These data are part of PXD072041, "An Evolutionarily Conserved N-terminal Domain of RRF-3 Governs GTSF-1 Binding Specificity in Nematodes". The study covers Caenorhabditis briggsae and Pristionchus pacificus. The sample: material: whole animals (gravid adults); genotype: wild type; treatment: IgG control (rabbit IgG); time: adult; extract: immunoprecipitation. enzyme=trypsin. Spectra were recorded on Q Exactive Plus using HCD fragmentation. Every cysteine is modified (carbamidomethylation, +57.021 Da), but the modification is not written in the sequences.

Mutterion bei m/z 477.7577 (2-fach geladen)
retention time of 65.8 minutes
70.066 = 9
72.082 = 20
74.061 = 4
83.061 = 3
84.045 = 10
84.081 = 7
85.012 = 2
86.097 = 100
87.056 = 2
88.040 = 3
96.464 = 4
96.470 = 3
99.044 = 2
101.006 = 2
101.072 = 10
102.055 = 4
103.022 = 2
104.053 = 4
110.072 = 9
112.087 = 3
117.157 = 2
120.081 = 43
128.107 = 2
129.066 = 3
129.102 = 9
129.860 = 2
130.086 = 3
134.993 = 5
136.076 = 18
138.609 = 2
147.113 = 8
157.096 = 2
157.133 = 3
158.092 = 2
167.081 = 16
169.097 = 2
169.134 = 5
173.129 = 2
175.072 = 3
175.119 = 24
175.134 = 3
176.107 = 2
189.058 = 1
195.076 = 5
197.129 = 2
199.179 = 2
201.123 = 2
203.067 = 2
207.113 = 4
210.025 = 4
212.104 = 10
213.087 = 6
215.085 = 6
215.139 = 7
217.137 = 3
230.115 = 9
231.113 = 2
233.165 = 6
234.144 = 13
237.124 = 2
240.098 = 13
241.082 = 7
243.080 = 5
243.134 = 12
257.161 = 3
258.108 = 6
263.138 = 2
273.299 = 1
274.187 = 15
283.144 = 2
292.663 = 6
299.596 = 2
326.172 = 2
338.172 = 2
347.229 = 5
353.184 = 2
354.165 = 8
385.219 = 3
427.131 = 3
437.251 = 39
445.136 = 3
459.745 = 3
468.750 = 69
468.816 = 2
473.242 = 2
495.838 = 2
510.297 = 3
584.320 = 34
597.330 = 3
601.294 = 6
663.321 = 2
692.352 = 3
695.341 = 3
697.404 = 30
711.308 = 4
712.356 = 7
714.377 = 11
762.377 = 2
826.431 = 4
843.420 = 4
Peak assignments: 175.119 -> y1; 274.187 -> y2; 437.251 -> y3; 584.320 -> y4; 292.663 -> y4²⁺; 697.404 -> y5; 258.108 -> b2; 158.092 -> y1-NH3; 257.161 -> y2-NH3; 240.098 -> b2-H2O; 241.082 -> b2-NH3; 353.184 -> b3-H2O; 354.165 -> b3-NH3; 663.321 -> b5-H2O; 762.377 -> b6-H2O; 101.072 -> a1; 230.115 -> a2; 468.750 -> parent-H2O²⁺; 215.139 -> internal EL-CO; 243.134 -> internal EL; 263.138 -> internal YV; 72.082 -> imm(V); 84.045 -> imm(E-H2O); 86.097 -> imm(L/I); 102.055 -> imm(E); 112.087 -> imm(R-NH3); 120.081 -> imm(F); 136.076 -> imm(Y)
What it could be:
1. QELFYVR [very high]
Modifications: none | Formula: C45H67N11O12 | Theoretical neutral mass: 953.4971 Da | Mass error: +4.0 ppm | Share of listed intensity explained: 64% | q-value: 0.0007 | Neutral mass: 953.501 Da